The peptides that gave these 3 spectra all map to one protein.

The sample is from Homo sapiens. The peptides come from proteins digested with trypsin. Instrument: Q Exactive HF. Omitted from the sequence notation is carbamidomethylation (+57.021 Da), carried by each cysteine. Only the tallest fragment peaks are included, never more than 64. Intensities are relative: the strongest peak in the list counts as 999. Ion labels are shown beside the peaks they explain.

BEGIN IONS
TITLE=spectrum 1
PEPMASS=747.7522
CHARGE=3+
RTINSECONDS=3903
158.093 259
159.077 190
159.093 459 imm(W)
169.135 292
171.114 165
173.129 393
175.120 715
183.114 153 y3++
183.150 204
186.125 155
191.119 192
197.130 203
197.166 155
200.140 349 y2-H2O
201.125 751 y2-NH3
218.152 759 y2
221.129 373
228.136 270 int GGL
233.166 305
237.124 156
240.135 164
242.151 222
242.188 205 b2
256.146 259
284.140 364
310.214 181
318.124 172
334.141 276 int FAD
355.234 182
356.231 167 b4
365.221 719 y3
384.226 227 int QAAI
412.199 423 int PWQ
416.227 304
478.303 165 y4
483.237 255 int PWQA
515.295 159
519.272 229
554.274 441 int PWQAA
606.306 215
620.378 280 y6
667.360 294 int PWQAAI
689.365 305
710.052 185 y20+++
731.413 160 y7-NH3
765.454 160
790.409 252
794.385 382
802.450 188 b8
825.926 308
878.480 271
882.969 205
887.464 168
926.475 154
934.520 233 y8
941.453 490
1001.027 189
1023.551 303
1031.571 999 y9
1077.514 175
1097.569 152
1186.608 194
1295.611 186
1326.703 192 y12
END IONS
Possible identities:
1) IKGGLFADIASHPWQAAIFAK (confident)

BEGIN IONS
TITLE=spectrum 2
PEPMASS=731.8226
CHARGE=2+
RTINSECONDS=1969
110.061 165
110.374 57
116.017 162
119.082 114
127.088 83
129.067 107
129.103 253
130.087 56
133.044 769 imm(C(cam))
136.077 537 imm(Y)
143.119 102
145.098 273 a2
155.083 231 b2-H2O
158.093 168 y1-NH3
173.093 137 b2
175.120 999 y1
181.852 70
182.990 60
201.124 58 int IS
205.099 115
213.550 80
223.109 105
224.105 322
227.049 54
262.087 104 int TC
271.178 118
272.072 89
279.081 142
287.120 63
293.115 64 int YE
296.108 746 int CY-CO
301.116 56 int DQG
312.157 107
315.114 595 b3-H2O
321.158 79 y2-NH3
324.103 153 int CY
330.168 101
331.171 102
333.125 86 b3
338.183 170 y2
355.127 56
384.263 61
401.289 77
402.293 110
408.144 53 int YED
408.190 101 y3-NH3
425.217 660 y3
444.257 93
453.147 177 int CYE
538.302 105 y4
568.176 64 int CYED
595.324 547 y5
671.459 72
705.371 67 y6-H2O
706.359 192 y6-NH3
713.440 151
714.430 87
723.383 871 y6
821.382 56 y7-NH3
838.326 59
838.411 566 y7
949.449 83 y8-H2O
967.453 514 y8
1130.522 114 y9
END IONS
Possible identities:
1) ATCYEDQGISYR (confident)

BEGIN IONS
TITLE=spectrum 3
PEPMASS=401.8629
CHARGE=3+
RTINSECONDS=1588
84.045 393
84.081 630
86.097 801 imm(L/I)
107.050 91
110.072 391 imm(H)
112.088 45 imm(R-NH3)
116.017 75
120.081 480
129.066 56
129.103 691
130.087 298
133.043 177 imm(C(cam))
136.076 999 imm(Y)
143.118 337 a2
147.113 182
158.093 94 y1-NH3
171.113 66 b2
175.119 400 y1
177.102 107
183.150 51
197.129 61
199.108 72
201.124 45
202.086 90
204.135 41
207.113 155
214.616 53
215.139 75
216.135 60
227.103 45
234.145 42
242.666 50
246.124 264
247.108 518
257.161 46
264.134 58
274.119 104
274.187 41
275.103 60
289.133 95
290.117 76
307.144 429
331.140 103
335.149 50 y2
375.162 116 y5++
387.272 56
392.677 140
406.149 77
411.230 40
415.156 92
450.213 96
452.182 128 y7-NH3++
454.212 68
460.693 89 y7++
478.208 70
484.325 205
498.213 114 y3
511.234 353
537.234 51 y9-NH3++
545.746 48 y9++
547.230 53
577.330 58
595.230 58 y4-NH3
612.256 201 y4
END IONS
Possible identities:
1) LGLGNHNYCR (confident)

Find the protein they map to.
Tissue-type plasminogen activator (PLAT, P00750).

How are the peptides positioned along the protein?
ATCYEDQGISYR (125-136), LGLGNHNYCR (171-180), IKGGLFADIASHPWQAAIFAK (311-331).

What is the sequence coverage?
Coverage by residue: 43 of 562 (8%).